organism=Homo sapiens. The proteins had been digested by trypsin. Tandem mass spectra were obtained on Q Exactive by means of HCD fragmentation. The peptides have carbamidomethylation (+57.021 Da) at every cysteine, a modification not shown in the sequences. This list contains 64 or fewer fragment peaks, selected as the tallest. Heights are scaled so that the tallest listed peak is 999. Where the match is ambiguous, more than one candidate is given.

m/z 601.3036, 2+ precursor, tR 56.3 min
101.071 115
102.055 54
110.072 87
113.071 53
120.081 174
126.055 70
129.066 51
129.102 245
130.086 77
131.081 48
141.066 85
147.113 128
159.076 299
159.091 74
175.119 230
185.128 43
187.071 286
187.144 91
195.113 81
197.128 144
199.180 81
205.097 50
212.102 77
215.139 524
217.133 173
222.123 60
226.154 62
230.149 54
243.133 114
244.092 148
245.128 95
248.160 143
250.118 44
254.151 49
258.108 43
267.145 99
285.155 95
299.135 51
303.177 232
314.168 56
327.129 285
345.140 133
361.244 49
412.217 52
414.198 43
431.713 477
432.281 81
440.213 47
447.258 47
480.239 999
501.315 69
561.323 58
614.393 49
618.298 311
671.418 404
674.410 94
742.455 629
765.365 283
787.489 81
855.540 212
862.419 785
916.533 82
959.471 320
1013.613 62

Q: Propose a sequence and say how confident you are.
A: ELPPFWEQR
Match probability: 0.99
Next best: nothing close

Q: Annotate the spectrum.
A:
m/z 101.071: Q immonium
m/z 102.055: a1
m/z 120.081: F immonium
m/z 159.091: W immonium
m/z 175.119: y1
m/z 195.113: PP internal
m/z 215.139: a2
m/z 217.133: PF-28 internal
m/z 243.133: b2
m/z 245.128: PF internal
m/z 258.108: EQ internal
m/z 303.177: y2
m/z 431.713: y6^2
m/z 480.239: y7^2
m/z 618.298: y4
m/z 765.365: y5
m/z 862.419: y6
m/z 959.471: y7

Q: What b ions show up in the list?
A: b2.